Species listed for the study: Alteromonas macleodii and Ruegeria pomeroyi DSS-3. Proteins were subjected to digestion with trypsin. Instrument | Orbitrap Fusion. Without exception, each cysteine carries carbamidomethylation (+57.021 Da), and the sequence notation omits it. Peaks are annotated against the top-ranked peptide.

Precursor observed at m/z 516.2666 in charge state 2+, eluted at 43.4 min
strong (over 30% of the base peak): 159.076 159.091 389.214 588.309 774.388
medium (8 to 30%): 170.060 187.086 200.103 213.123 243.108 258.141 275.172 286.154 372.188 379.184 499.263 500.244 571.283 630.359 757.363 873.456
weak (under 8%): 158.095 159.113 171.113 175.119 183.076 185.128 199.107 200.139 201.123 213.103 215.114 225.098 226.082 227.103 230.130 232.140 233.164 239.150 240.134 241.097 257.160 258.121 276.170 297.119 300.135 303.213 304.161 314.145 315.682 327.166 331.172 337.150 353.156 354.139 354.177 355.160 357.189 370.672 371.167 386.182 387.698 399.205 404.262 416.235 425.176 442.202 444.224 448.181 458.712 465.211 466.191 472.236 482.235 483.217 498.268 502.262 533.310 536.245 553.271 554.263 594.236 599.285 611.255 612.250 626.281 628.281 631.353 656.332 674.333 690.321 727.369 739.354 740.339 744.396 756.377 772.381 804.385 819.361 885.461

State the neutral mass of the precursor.
1030.519 Da; that is (m/z − 1.00728) times 2.

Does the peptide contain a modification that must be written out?
Nope.

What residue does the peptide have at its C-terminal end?
Lysine, i.e. K.

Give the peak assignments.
{"275.17": "y2 +QK", "389.21": "y3 +N", "588.31": "y5 +AQ", "774.39": "y6 +W", "387.70": "y6^2", "873.46": "y7 +V", "159.08": "b2 +SA", "444.22": "b4 +VW", "757.36": "b7 +AQN", "257.16": "y2-H2O", "372.19": "y3-NH3", "499.26": "y4-H2O", "500.24": "y4-NH3", "571.28": "y5-NH3", "379.18": "y6-NH3^2", "240.13": "b3-H2O", "739.35": "b7-H2O", "740.34": "b7-NH3", "171.11": "internal AV", "200.10": "internal AQ", "215.11": "internal QN-CO", "230.13": "internal WA-CO", "243.11": "internal QN", "258.12": "internal WA", "286.15": "internal VW", "314.15": "internal AQN", "357.19": "internal AVW", "371.17": "internal QNQ", "386.18": "internal WAQ", "442.20": "internal AQNQ", "159.09": "imm(W)"}

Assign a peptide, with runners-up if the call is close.
- SAVWAQNQK (confidence 0.99)

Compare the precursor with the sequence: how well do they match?
Compared with the calculated m/z (516.2671), the error amounts to -0.9 ppm.

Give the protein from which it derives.
Oxidoreductase, FAD-binding protein (SPOA0208, Q5LL21, Ruegeria pomeroyi), residues 15 to 23.

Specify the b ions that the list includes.
b2, b4 and b7.

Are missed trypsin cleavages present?
No.